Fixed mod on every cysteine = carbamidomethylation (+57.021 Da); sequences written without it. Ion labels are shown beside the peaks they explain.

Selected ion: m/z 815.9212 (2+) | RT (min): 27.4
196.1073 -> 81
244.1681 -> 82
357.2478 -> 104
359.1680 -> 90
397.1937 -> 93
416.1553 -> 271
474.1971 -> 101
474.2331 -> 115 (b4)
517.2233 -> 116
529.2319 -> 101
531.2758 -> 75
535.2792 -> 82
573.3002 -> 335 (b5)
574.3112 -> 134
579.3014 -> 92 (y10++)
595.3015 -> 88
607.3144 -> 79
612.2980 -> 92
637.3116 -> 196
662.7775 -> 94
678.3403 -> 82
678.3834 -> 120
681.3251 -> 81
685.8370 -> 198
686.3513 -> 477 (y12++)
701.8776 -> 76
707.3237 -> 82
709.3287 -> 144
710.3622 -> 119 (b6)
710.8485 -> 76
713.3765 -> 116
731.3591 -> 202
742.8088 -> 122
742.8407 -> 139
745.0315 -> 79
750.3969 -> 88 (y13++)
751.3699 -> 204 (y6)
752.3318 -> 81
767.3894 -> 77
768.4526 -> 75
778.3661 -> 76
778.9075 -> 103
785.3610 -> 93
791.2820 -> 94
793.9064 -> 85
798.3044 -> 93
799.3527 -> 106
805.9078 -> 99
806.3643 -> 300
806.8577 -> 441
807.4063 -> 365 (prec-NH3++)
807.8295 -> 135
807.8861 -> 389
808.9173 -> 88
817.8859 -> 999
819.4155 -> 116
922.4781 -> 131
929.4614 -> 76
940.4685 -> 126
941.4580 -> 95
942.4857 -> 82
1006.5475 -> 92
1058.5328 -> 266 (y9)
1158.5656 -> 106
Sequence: MKVDVHAVNFTVDR (high, 90%)
Modified residues: none
Formula: C71H115N21O21S
Explained intensity: 21%
Protein match: Sigma 54 modulation protein/ribosomal protein S30EA (yvyD, A0A1G5KGU1)
Location: 1-14
Observed mass: 1629.828 Da
Order taken from the database: V3-D4, A7-V8, N9-R14

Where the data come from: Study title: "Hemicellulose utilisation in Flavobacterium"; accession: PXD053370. Sample from Flavobacterium sp. F52. Sample details: strain: DSM2064 (UW101); material: whole cells; medium: minimal A medium with glucose. The protein sample was treated with trypsin for digestion. Note that the instrument was Orbitrap Fusion.